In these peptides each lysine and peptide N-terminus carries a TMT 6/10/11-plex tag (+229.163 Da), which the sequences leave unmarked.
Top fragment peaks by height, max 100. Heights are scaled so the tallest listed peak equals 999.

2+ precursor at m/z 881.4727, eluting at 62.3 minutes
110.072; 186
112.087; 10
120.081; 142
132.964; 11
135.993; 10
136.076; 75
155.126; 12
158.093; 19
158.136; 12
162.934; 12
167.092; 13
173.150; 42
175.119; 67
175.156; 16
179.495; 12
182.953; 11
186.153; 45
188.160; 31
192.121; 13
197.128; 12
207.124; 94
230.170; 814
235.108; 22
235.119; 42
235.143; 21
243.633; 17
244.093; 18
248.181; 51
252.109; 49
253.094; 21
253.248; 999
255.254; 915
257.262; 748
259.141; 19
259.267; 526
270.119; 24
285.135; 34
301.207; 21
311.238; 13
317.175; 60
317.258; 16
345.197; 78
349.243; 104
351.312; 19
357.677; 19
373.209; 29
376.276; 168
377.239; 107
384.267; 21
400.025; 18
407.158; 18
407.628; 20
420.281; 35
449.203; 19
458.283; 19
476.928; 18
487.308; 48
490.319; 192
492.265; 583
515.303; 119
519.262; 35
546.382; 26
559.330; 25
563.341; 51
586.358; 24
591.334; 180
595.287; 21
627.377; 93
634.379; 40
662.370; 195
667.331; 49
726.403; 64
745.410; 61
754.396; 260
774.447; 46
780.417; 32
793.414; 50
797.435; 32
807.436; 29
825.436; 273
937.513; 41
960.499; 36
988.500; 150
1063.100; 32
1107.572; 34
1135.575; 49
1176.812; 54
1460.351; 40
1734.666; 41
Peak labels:
y1 +K: 376.276
y2 +N: 490.319
y3 +H: 627.377
y4 +F: 774.447
y5 +Y: 937.513
b1 +F: 377.239
b2 +D: 492.265
b3 +V: 591.334
b4 +Y: 754.396
b5 +A: 825.436
b6 +Y: 988.500
b7 +F: 1135.575
a1: 349.243
a3: 563.341
a4: 726.403
a5: 797.435
a6: 960.499
a7: 1107.572
int. DVYA: 449.203
H immonium: 110.072
F immonium: 120.081
Y immonium: 136.076
cleaved tag: 230.170
Rank 1: FDVYAYFHNK (confidence 99%)
Error: +0.9 ppm
Bond coverage: 9 of 9
Precursor neutral mass: 1760.931 Da
Order not fixed by the main ion series: none

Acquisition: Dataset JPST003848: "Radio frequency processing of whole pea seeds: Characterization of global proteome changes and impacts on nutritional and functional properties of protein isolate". Taxonomy: Lathyrus oleraceus subsp. oleraceus. Experimental condition: material: seed protein isolate. Digestion protease: trypsin. Data were collected on Q Exactive.